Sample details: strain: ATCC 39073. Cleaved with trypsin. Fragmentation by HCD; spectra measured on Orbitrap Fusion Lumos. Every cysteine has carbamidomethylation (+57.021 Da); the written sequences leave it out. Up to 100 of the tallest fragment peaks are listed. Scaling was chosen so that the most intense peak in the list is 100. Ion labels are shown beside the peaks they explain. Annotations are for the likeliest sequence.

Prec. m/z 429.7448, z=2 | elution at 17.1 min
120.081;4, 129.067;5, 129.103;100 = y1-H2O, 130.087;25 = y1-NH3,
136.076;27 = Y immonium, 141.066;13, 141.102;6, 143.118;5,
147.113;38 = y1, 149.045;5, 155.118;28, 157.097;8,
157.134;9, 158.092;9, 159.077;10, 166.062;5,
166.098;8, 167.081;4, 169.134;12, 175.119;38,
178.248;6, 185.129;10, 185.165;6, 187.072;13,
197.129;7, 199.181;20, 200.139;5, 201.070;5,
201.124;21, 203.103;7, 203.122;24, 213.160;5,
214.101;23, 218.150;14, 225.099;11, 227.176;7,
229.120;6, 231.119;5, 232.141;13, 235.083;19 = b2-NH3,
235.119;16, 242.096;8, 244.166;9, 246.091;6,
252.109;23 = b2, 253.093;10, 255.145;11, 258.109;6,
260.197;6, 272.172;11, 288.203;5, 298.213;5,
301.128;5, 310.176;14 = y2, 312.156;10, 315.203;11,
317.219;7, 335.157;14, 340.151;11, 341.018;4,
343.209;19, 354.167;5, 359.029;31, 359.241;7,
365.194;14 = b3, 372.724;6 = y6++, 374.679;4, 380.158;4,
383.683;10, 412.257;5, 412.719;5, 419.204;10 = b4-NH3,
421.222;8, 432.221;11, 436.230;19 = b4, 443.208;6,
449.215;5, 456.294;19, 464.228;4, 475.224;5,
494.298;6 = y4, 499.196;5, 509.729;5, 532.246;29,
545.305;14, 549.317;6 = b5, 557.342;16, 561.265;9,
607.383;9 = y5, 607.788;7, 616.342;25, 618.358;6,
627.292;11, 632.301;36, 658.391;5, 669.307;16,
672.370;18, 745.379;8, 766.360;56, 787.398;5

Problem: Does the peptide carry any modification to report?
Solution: No reportable modification.

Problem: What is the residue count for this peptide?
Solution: It contains 7 residues.

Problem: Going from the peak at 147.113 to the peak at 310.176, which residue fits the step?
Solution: The peaks are 163.063 apart, matching tyrosine (Y) with residue mass 163.063.

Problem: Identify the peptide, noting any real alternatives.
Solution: {"NHLALYK": "99%"}
Probably co-isolated: ADDTLAPR/2 at m/z 429.72, with y1 175.119, b2 187.072, y2 272.172, y3 343.209, y4 456.294, y5 557.342, y6 672.370, y7 787.398